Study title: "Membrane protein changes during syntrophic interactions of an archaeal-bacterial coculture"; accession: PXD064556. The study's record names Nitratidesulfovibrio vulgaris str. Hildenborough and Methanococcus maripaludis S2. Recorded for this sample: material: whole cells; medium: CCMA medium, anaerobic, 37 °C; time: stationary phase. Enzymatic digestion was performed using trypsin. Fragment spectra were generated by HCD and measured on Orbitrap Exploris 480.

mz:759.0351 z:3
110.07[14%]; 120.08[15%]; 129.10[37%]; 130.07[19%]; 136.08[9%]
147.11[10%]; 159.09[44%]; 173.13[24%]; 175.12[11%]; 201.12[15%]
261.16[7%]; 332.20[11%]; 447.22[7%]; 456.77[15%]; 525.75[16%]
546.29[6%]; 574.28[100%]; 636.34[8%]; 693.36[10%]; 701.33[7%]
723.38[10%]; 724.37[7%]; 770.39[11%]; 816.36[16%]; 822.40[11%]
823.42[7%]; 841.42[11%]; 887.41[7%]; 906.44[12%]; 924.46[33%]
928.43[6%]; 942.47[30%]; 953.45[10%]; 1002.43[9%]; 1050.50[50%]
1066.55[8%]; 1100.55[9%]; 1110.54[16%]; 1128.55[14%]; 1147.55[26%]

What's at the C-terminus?
K, that is, lysine.

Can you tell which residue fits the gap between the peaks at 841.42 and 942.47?
The peaks are 101.05 apart, matching threonine (T) with residue mass 101.05.

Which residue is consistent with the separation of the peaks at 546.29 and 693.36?
The two peaks differ by 147.07; this matches phenylalanine (F), residue mass 147.07.

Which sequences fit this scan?
TVVFAHDATWPPMEFVDANK - confident

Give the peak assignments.
147.11 y1 +K; 261.16 y2 +N; 332.20 y3 +A; 447.22 y4 +D; 546.29 y5 +V; 693.36 y6 +F; 822.40 y7 +E; 953.45 y8 +M; 1050.50 y9 +P; 525.75 y9 2+; 1147.55 y10 +P; 574.28 y10 2+; 201.12 b2 +TV; 770.39 b7; 841.42 b8 +A; 942.47 b9 +T; 1128.55 b10 +W; 129.10 y1-H2O; 823.42 b8-H2O; 924.46 b9-H2O; 1110.54 b10-H2O; 173.13 a2; 701.33 int(PPMEFV); 110.07 immonium H; 120.08 immonium F; 159.09 immonium W

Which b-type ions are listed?
b2, b7, b8, b9 and b10.

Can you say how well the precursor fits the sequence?
Referenced to the computed m/z of 759.0333, the error is +2.4 ppm.

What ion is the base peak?
The ion y10 2+ gives the peak at m/z 574.28; it corresponds to the last 10 residues (PPMEFVDANK), charge 2+.

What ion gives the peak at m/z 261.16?
Ion y2 is the peak at m/z 261.16: the last 2 residues (NK), charge 1+.